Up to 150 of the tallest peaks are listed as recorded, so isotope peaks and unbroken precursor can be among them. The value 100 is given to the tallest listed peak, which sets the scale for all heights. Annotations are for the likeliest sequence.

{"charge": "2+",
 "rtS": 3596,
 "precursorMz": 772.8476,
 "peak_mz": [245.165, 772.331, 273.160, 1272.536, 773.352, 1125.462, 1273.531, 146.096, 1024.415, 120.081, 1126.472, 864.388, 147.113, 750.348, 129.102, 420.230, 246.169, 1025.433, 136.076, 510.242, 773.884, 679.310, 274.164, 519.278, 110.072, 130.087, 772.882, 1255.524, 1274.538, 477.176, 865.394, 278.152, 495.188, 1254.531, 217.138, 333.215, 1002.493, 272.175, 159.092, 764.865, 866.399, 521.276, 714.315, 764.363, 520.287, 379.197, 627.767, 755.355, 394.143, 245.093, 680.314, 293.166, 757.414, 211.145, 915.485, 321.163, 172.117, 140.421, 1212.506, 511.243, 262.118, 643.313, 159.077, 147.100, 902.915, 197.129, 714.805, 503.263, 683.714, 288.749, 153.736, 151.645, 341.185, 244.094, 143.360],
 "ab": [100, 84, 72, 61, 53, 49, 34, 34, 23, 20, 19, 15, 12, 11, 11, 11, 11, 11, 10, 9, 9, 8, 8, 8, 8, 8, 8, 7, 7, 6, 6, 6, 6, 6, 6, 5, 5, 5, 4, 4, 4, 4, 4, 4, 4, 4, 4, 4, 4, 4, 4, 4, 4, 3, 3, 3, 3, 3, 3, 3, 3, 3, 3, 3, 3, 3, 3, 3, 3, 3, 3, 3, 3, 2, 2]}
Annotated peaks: y1 +K 147.113; y3 +SV 333.215; y5 +GE 519.278; y6 +C(cam) 679.310; y7 +A 750.348; y8 +N 864.388; y9 +C(cam) 1024.415; y10 +T 1125.462; y11 +F 1272.536; b2 +(+26)-VF 273.160; b3 +F 420.230; b4 +T 521.276; y1-H2O 129.102; y1-NH3 130.087; y11-H2O 1254.531; y11-H2O^2+ 627.767; b4-H2O 503.263; a2 245.165; imm F 120.081; a2 M+1 246.169; b2 M+1 274.164; y6 M+1 680.314; y8 M+1 865.394; y8 M+2 866.399; y10 M+1 1126.472; y11-H2O M+1 1255.524; y11 M+1 1273.531; y11 M+2 1274.538
Possible peptides: {"(+26)-VFFTC(cam)NAC(cam)GESVK": "65%"}
Precursor neutral mass: 1543.681 Da

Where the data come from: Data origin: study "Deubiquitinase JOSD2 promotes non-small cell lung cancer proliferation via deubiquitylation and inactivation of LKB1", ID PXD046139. The sample under study is from Homo sapiens. Sample conditions: material: cell lysate affinity pull-down. For digestion, trypsin was used. Fragment spectra were generated by HCD and measured on Q Exactive Plus.